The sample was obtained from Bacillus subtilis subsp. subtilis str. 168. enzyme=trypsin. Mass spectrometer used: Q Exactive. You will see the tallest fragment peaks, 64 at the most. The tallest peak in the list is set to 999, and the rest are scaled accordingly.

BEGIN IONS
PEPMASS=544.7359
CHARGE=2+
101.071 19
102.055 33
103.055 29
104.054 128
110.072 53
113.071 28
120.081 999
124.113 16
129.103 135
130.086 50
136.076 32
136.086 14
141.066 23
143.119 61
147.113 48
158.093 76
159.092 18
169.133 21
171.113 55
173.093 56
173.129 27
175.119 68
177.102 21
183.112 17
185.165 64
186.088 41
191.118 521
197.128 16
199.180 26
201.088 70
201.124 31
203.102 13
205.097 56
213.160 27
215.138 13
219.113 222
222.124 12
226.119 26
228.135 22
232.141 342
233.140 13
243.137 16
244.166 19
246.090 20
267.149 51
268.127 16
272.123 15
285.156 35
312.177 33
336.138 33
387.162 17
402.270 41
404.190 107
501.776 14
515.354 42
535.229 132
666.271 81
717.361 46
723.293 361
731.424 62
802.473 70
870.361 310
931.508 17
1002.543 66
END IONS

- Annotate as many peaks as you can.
  - 175.119: y1
- 232.141: y2
- 404.190: y4
- 535.229: y5
- 666.271: y6
- 723.293: y7
- 870.361: y8
- 219.113: b2
- 158.093: y1-NH3
- 387.162: y4-NH3
- 191.118: a2
- 177.102: internal FG-CO
- 205.097: internal FG
- 336.138: internal FGM
- 104.054: imm(M)
- 120.081: imm(F)

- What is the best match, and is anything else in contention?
  AFFGMMGDGR
P(correct): 99%
Alternative assignments: none in contention

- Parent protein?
  Glycerate kinase (glxK, P42100), residues 75 to 84.

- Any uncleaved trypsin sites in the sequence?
  None were missed.

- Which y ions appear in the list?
  y1, y2, y4, y5, y6, y7 and y8.

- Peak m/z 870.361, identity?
  m/z 870.361 = y8; the last 8 residues (FGMMGDGR), charge 1+.